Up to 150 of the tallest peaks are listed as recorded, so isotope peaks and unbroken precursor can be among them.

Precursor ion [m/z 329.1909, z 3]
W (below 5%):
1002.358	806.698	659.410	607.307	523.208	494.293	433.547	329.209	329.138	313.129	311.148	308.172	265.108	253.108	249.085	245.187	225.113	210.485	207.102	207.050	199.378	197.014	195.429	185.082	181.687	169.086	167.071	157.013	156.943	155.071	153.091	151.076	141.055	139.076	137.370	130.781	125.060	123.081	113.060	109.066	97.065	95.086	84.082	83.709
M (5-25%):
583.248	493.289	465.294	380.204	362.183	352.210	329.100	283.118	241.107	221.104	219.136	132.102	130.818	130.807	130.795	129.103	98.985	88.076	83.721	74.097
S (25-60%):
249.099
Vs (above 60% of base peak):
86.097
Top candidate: [Gln->pyro-Glu]-QHLGKGHLL
Conf.: 80%
Measured neutral mass: 984.551 Da
Matched peaks:
| m/z | ion |
|---|---|
| 84.082 | K-NH3 immonium |
| 86.097 | L/I immonium |
| 132.102 | y1+ |
| 221.104 | a2+ |
| 245.187 | y2+ |
| 249.099 | b2+ |
| 308.172 | int. HLG |
| 362.183 | b3+ |
| 380.204 | int. GKGH |

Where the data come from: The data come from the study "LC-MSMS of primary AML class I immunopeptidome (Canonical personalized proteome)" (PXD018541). Sample: Homo sapiens. Conditions of this sample: material: leukemic blasts; clinical group: acute myeloid leukemia; extract: MHC class I peptides. The analysis was done without digesting the sample with a protease. Data acquired on Q Exactive HF.